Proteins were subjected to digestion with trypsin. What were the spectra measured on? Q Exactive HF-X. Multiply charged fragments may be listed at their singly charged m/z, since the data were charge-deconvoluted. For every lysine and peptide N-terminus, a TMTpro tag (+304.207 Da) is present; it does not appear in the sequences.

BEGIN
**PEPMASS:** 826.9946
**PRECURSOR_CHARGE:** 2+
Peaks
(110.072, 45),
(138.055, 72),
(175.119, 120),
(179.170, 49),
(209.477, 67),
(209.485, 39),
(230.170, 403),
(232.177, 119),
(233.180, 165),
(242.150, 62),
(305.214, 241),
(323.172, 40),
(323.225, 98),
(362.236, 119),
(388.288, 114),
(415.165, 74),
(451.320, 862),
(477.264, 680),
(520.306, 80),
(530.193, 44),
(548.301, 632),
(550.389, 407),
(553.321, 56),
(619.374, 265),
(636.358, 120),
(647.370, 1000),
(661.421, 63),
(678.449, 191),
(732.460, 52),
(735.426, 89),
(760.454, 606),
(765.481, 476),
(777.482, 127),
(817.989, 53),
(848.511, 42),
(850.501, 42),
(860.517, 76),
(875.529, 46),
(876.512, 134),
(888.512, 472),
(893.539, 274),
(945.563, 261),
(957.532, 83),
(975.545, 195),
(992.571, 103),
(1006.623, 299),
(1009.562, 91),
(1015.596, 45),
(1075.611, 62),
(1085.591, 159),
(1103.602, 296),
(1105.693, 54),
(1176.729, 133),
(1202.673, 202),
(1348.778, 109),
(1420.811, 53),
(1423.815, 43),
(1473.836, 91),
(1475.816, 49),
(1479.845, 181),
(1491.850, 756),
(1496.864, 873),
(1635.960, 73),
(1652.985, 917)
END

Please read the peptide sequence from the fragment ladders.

Converting the precursor at m/z 826.9946 (2+) to neutral mass gives 1651.975 Da.

Series: y; read from: C-terminus; start: water plus a proton (19.018):
y1 451.320: +432.302 = K(+304.21)
y2 550.389: +99.069 = V
y3 678.449: +128.060 = Q
y4 765.481: +87.032 = S
y5 893.539: +128.058 = Q
y6 1006.623: +113.084 = L/I
y7 1105.693: +99.070 = V
y8 1176.729: +71.036 = A
The gap from the last y ion to the whole peptide (MH+) is 476.25, which corresponds to a mass that would fit D + G, after taking off the terminal +304.21

Series: b; read from: N-terminus; start: a proton (1.007):
b1 362.236: +361.229 = G with the terminal +304.21
b2 477.264: +115.028 = a gap consistent with D
b3 548.301: +71.037 = A
b4 647.370: +99.069 = V
b5 760.454: +113.084 = L/I
b6 888.512: +128.058 = Q
b7 975.545: +87.033 = S
b8 1103.602: +128.057 = Q
b9 1202.673: +99.071 = V
Step from the last b ion to MH+ less water: 432.30 = K(+304.21)

From these steps alone: G{115.028}AVLQSQVK. L is written for L/I.

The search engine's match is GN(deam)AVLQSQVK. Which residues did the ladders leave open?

The gap of 115.028 is N(deam), calculated 115.027.
Calculated mass 1651.975 Da; observed 1651.975 Da.

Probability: 0.99
Peak identities: b4 at 647.370, precursor at 1652.985, y1 at 451.320, b2 at 477.264, b3 at 548.301, b5 at 760.454, y4 at 765.481, b6 at 888.512, y2 at 550.389, y6 at 1006.623, b8 at 1103.602, y5 at 893.539, a4 at 619.374, whole tag at 305.214, b9 at 1202.673, b7 at 975.545, y3 at 678.449, b8-H2O at 1085.591, y5-NH3 at 876.512, y8 at 1176.729, b1 at 362.236, b7-H2O at 957.532, a3 at 520.306, a6 at 860.517, y3-NH3 at 661.421, int(LQ) at 242.150, a8 at 1075.611, y7 at 1105.693, precursor-H2O++ at 817.989, a5 at 732.460, y5-H2O at 875.529